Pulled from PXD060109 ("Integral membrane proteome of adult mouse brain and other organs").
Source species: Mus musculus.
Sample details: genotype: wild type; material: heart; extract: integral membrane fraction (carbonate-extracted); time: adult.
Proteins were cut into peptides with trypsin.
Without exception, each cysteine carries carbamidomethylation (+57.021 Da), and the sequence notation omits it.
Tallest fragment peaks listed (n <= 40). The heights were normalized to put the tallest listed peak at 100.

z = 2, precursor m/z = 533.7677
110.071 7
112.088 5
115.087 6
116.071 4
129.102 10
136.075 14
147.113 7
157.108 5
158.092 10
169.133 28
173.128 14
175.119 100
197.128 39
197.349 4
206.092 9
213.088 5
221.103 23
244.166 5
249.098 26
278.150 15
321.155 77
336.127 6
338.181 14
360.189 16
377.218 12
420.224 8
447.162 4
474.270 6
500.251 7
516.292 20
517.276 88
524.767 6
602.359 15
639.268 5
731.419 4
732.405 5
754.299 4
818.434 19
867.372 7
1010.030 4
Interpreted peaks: y1 +R = 175.119; y5 = 602.359; y7 +SE = 818.434; b2 +[-17.0265]-QH = 249.098; b3 +S = 336.127; y1-H2O = 157.108; y1-NH3 = 158.092; b4-H2O = 447.162; a2 = 221.103; precursor-H2O++ = 524.767; Imm-H = 110.071; Imm-R-NH3 = 112.088
Possible sequences: {"[-17.0265]-QHSESLNIR": "95%"}
Modifications: cyclisation to pyroglutamate on the N-terminus
Molecular formula: C44H71N15O16
Theoretical neutral mass: 1065.5203 Da
Intensity explained: 34%
Cleavages seen: 4 of 8
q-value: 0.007
Protein match: Intercellular adhesion molecule 2 (Icam2, P35330)